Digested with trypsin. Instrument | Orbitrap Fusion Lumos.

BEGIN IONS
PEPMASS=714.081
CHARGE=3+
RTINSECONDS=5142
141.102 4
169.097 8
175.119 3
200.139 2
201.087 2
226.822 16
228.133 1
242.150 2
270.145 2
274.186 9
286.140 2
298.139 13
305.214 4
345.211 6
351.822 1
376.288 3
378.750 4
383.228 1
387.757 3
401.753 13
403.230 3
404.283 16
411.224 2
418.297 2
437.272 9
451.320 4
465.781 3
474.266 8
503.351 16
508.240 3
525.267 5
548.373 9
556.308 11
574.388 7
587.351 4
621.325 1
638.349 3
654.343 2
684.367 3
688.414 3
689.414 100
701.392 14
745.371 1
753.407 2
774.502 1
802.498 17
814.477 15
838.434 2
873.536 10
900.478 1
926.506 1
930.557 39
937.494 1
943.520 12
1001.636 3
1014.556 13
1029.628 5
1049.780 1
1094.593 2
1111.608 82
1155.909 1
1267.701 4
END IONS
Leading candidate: [TMTpro]-VVADIAGVPAQ[Deamidated]INIAEVR
Match probability: 0.99
Modifications: a TMTpro tag on the N-terminus and deamidation on Q11
Intensity explained: 83%
Observed mass: 2139.221 Da
Order taken from the database: none
Peak identities:
* 141.102 = PA-CO internal
* 169.097 = PA internal
* 175.119 = y1
* 200.139 = IN-CO internal
* 201.087 = AQ[Deamidated] internal
* 228.133 = IN internal
* 242.150 = IAG internal
* 274.186 = y2
* 286.140 = VAD internal
* 298.139 = PAQ[Deamidated] internal
* 305.214 = intact tag
* 376.288 = a1
* 403.230 = y3
* 404.283 = b1
* 411.224 = PAQ[Deamidated]I internal
* 474.266 = y4
* 503.351 = b2
* 525.267 = PAQ[Deamidated]IN internal
* 556.308 = y10^2
* 574.388 = b3
* 587.351 = y5
* 638.349 = PAQ[Deamidated]INI internal
* 684.367 = y6-NH3
* 689.414 = b4
* 701.392 = y6
* 774.502 = a5
* 802.498 = b5
* 814.477 = y7
* 873.536 = b6
* 930.557 = b7
* 943.520 = y8
* 1001.636 = a8
* 1014.556 = y9
* 1029.628 = b8
* 1111.608 = y10
* 1267.701 = y12